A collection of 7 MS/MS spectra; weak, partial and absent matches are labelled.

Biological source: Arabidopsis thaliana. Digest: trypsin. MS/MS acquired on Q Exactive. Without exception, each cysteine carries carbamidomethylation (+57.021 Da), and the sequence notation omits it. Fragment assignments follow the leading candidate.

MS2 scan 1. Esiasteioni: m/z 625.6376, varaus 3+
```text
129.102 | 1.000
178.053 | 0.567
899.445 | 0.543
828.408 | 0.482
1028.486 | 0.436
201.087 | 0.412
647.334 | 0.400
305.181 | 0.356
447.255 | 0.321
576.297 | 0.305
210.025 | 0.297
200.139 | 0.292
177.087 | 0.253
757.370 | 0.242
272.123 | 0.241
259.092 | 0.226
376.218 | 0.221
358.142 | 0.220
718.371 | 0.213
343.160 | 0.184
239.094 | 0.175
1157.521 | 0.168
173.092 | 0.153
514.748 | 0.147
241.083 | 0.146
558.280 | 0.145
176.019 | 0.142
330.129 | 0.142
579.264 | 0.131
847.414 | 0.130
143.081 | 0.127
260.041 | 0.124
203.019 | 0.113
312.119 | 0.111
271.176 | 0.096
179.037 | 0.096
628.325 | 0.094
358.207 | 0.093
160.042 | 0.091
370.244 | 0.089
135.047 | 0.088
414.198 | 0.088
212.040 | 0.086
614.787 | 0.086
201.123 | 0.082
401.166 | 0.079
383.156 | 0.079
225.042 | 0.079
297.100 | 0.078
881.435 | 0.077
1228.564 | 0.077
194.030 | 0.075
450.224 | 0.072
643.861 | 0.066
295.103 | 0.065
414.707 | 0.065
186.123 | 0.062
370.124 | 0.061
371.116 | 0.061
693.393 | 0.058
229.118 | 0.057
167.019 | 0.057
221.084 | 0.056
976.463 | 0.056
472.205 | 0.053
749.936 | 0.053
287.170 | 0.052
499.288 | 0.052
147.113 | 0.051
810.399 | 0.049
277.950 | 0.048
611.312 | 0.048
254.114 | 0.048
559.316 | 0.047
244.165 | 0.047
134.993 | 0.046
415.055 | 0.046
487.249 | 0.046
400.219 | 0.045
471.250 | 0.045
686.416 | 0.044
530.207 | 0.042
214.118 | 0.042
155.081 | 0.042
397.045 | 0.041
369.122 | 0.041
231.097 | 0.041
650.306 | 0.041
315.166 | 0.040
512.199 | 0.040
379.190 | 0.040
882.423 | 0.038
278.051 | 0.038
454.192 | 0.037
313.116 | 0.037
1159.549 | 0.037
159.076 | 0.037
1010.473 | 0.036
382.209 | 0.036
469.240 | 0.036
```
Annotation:
- internal AA, 143.081
- y2-H2O, 159.076
- internal EA-CO, 173.092
- y2, 177.087
- internal AK, 200.139
- internal EA, 201.087
- internal EE-CO, 231.097
- internal EE-H2O, 241.083
- internal EAA-H2O, 254.114
- internal EE, 259.092
- internal AAK, 271.176
- internal EAA, 272.123
- y3-H2O, 287.170
- y3, 305.181
- internal EEA-H2O, 312.119
- y7-H2O²⁺, 315.166
- internal EEA, 330.129
- internal AAEA, 343.160
- y4-H2O, 358.207
- b3, 370.244
- y4, 376.218
- b6²⁺, 379.190
- internal EAAK, 400.219
- internal EEAA, 401.166
- b7²⁺, 414.707
- y5, 447.255
- b8²⁺, 450.224
- b4, 499.288
- b9²⁺, 514.748
- y6, 576.297
- b10²⁺, 579.264
- b11²⁺, 614.787
- b5, 628.325
- y7, 647.334
- b12²⁺, 650.306
- y8, 718.371
- b6, 757.370
- b7-H2O, 810.399
- b7, 828.408
- y9, 847.414
- b8-H2O, 881.435
- b8-NH3, 882.423
- b8, 899.445
- y10, 976.463
- b9-H2O, 1010.473
- b9, 1028.486
- b10, 1157.521
- b11, 1228.564
First choice: KLQEEEAAEEAAEAAKSA (almost certain, 99%)
Theoretical neutral mass: 1873.8905 Da
Share of listed intensity explained: 60%
Neutral mass: 1873.891 Da

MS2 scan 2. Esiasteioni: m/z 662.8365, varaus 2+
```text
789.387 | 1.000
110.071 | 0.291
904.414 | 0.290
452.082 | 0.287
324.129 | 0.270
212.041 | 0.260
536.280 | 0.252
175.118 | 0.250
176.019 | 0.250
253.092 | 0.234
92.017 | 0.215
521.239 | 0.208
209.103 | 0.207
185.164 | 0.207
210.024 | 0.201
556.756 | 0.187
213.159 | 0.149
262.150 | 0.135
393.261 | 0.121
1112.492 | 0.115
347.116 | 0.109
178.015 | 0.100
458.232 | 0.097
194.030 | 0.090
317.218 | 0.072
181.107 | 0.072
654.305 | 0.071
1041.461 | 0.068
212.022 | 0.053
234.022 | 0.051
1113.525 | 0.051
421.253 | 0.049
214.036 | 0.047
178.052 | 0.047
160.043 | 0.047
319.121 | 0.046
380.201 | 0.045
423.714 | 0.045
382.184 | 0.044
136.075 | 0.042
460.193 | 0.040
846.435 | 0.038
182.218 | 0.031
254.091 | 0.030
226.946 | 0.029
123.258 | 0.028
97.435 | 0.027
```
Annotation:
- H immonium, 110.071
- Y immonium, 136.075
- y1, 175.118
- internal AH-CO, 181.107
- a2, 185.164
- internal AH, 209.103
- b2, 213.159
- internal HD, 253.092
- internal AHD, 324.129
- a4, 393.261
- b4, 421.253
- y4, 458.232
- y9²⁺, 521.239
- b5, 536.280
- y10²⁺, 556.756
- y7, 789.387
- y8, 904.414
- y9, 1041.461
- y10, 1112.492
First choice: VIAHDPYAPADR (almost certain, 99%)
Theoretical neutral mass: 1323.6571 Da
Share of listed intensity explained: 62%
Organism: Arabidopsis thaliana
Neutral mass: 1323.658 Da

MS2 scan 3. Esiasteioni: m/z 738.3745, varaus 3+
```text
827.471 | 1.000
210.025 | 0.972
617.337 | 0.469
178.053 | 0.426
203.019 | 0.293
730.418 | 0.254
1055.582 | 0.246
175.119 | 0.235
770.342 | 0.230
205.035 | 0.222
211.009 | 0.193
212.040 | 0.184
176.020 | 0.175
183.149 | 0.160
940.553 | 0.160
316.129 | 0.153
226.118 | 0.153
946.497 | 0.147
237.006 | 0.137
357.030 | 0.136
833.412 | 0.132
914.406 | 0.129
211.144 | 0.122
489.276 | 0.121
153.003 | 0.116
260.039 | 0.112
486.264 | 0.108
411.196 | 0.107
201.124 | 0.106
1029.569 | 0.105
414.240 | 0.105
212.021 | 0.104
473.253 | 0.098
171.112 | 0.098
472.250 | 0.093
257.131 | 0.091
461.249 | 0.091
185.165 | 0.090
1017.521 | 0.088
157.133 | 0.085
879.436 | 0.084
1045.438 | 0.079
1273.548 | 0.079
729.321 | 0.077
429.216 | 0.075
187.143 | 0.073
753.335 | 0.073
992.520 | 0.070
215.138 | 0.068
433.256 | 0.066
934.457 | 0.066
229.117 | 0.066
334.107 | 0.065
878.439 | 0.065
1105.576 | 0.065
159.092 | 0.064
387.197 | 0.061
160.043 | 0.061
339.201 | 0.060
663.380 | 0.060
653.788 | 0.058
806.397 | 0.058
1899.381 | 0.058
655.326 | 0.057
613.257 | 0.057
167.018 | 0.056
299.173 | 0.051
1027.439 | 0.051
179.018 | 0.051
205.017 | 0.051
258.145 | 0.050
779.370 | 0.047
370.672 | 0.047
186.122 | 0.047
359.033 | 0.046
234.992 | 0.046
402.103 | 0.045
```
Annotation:
- b2, 171.112
- y1, 175.119
- internal MSD, 334.107
- internal PIQ, 339.201
- internal PQGQ, 411.196
- y7²⁺, 414.240
- y4-NH3, 472.250
- y4, 489.276
- y5, 617.337
- b7, 729.321
- y6, 730.418
- y7, 827.471
- b9, 914.406
- y8, 940.553
- b10-H2O, 1027.439
- b10, 1045.438
- y9, 1055.582
- b12, 1273.548
First choice: GLMSDPQGQMIDLPIQSNLR (almost certain, 99%)
Theoretical neutral mass: 2212.0980 Da
Share of listed intensity explained: 33%
Organism: Arabidopsis thaliana
Neutral mass: 2212.102 Da

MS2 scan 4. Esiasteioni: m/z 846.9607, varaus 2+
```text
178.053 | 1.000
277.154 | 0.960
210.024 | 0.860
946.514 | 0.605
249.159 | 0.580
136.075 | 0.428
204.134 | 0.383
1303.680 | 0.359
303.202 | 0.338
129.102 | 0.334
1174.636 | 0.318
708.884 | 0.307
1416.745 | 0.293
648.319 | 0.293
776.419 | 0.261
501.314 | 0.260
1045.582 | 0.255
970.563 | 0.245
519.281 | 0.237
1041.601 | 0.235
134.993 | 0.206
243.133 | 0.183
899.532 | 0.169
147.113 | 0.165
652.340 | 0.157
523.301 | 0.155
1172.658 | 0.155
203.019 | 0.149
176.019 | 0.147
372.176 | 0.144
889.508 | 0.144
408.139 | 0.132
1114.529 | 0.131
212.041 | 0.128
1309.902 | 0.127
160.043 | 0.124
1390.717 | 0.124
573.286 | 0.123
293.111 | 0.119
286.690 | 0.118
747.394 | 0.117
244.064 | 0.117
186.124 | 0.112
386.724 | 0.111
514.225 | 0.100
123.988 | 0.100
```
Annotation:
- y1-H2O, 129.102
- Y immonium, 136.075
- y1, 147.113
- y2-H2O, 186.124
- y2, 204.134
- internal IE, 243.133
- a2, 249.159
- b2, 277.154
- y3, 303.202
- internal IEE, 372.176
- b4, 519.281
- b9²⁺, 523.301
- b5, 648.319
- y12²⁺, 652.340
- y13²⁺, 708.884
- b6, 747.394
- y7, 776.419
- y8, 889.508
- y9, 946.514
- b9, 1045.582
- b10, 1174.636
- y12, 1303.680
- b12, 1390.717
- y13, 1416.745
First choice: YLIEEVGIKETDVGK (almost certain, 99%)
Theoretical neutral mass: 1691.8982 Da
Share of listed intensity explained: 60%
Neutral mass: 1691.907 Da

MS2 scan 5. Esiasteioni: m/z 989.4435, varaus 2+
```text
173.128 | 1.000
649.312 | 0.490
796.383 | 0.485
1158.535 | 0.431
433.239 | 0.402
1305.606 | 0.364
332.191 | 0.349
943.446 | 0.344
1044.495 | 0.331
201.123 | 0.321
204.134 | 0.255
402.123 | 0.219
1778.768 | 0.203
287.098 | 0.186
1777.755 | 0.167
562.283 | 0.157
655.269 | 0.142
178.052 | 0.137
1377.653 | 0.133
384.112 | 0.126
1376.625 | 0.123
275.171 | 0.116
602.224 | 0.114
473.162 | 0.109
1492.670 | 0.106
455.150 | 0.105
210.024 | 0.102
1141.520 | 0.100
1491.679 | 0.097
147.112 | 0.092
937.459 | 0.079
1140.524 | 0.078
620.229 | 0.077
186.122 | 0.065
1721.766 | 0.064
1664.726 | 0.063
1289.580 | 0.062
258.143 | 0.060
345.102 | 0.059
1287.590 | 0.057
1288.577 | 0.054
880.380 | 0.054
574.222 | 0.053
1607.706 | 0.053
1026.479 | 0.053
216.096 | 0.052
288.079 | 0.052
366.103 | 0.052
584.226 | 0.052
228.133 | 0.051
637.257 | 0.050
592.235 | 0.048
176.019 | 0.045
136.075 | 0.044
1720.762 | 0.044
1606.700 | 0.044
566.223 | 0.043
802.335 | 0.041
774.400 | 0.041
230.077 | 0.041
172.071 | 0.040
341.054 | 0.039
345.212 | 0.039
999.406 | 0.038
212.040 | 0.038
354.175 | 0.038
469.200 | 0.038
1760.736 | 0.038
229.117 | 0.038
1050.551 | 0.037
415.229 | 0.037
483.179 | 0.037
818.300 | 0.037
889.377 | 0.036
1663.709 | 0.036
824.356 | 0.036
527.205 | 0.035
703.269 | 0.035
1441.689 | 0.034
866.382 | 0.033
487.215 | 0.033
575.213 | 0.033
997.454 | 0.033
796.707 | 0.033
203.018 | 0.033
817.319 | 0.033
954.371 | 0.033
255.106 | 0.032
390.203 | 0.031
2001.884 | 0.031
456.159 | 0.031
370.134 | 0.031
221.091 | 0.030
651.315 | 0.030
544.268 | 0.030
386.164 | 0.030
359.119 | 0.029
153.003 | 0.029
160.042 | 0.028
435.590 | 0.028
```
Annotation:
- y1, 147.112
- internal GGG, 172.071
- a2, 173.128
- y2-H2O, 186.122
- b2, 201.123
- y2, 204.134
- internal NT, 216.096
- internal GGD, 230.077
- b3, 258.143
- y3, 275.171
- internal GGGD, 287.098
- internal GDD, 288.079
- y4, 332.191
- internal GGDD, 345.102
- b5-H2O, 354.175
- internal GDDA, 359.119
- y5-H2O, 415.229
- y5, 433.239
- b6-H2O, 469.200
- b6, 487.215
- y6-H2O, 544.268
- y6, 562.283
- b7-H2O, 584.226
- y7, 649.312
- b8-H2O, 655.269
- y8, 796.383
- b9-H2O, 802.335
- y18-H2O²⁺, 880.380
- y18²⁺, 889.377
- y9, 943.446
- y10-H2O, 1026.479
- y10, 1044.495
- y11-H2O, 1140.524
- y11-NH3, 1141.520
- y11, 1158.535
- y12-H2O, 1287.590
- y12-NH3, 1288.577
- y12-NH3 isotope, 1289.580
- y12, 1305.606
- y13, 1376.625
- y14, 1491.679
- y14 isotope, 1492.670
- y15, 1606.700
- y15 isotope, 1607.706
- y16, 1663.709
- y16 isotope, 1664.726
- y17, 1720.762
- y17 isotope, 1721.766
- y18-NH3, 1760.736
- y18, 1777.755
- y18 isotope, 1778.768
First choice: TVGGGDDAFNTFFSETGAGK (almost certain, 99%)
Theoretical neutral mass: 1976.8752 Da
Share of listed intensity explained: 74%
Neutral mass: 1976.872 Da

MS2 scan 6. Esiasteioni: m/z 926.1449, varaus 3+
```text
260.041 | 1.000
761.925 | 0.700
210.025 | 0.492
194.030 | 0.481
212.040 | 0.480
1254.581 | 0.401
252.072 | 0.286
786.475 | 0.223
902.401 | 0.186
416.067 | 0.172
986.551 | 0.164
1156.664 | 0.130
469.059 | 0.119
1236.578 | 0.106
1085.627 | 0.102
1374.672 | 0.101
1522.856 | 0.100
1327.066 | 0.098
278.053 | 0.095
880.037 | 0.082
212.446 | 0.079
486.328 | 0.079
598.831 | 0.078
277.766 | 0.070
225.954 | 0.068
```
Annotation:
- y15²⁺, 761.925
- y7, 786.475
- b12, 902.401
- y9, 986.551
- y10, 1085.627
- y11, 1156.664
- b16-H2O, 1236.578
- b16, 1254.581
- y15, 1522.856
First choice: ASGGGGGGDSKAPPASPPTAAVEAPVSVEKK (about even, 60%)
Neutral mass: 2775.413 Da

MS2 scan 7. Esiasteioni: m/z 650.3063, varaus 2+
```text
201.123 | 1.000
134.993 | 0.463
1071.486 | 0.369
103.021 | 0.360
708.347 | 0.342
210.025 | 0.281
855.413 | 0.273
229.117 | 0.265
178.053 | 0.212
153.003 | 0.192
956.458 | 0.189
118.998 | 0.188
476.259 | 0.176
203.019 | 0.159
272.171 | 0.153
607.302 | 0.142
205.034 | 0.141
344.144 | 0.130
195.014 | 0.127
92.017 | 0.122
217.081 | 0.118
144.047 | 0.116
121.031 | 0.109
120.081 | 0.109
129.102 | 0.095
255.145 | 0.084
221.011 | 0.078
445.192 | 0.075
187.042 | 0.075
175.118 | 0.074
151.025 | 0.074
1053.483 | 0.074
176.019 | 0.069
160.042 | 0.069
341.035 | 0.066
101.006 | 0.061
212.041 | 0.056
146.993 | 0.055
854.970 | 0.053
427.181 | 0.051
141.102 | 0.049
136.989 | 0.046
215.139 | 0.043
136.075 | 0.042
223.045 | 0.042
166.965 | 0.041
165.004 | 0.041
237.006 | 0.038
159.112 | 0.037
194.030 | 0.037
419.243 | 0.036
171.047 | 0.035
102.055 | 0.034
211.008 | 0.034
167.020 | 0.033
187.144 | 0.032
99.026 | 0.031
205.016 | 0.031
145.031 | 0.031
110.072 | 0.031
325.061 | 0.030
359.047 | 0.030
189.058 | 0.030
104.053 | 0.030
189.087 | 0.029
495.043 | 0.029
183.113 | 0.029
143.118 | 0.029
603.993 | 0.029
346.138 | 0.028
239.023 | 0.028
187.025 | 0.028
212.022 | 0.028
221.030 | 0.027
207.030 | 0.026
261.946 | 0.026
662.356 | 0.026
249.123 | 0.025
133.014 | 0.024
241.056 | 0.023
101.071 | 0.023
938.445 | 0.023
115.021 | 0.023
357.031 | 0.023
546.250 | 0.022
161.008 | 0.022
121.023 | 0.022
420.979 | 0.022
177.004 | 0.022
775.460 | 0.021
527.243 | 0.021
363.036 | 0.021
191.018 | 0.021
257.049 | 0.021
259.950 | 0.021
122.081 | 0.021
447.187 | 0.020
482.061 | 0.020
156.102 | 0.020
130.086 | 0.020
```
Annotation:
- M immonium, 104.053
- F immonium, 120.081
- y1, 175.118
- internal DT-CO, 189.087
- a2, 201.123
- internal DT, 217.081
- b2, 229.117
- internal TF, 249.123
- y2-NH3, 255.145
- y2, 272.171
- b3, 344.144
- y3, 419.243
- b4-H2O, 427.181
- b4, 445.192
- y4, 476.259
- y9-H2O²⁺, 527.243
- y5, 607.302
- y6, 708.347
- y7, 855.413
- y8-H2O, 938.445
- y8, 956.458
- y9-H2O, 1053.483
- y9, 1071.486
First choice: DIDTFTMGFPR (almost certain, 99%)
Theoretical neutral mass: 1298.5965 Da
Share of listed intensity explained: 44%
Neutral mass: 1298.598 Da